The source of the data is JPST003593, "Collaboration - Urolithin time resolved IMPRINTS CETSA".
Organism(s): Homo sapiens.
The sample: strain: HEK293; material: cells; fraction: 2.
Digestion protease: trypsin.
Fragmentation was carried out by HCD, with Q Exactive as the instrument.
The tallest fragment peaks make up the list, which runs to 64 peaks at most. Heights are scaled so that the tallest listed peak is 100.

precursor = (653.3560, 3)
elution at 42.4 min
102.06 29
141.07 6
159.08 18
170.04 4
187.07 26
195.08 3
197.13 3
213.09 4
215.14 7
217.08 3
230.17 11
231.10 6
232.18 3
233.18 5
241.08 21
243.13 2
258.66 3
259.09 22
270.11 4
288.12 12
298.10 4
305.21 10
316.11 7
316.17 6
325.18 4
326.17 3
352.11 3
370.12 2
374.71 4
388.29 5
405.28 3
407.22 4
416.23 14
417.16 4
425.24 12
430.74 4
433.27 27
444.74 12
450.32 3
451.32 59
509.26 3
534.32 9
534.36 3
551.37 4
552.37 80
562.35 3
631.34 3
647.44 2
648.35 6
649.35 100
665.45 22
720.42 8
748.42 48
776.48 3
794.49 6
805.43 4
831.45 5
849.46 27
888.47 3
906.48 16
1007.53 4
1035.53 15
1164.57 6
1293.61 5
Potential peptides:
- (tmtpro)-QTDVTGEEELTK(tmtpro) (secure, 99%)
Precursor mass error: -2.0 ppm
From protein: Mediator of DNA damage checkpoint protein 1 (MDC1, Q14676)
Protein positions: 843-854
Annotated peaks:
649.35,b3
552.37,y2
451.32,y1
748.42,b4
102.06,immonium E
849.46,b5
433.27,b1
187.07,int(GE)
259.09,int(EE)
665.45,y3
241.08,int(EE-H2O)
159.08,int(TG)
906.48,b6
1035.53,b7
288.12,int(TGE)
305.21,intact tag
534.32,b2
720.42,a4
316.11,int(GEE)
215.14,int(LT)
141.07,int(TG-H2O)
1164.57,b8
794.49,y4
231.10,int(EE-CO)
831.45,b5-H2O
1293.61,b9
417.16,int(TGEE)
270.11,int(TGE-H2O)
1007.53,a7
298.10,int(GEE-H2O)
776.48,y4-H2O
197.13,int(LT-H2O)
888.47,b6-H2O
217.08,int(TD)
534.36,y2-H2O
405.28,a1
631.34,b3-H2O
647.44,y3-H2O
243.13,int(EL)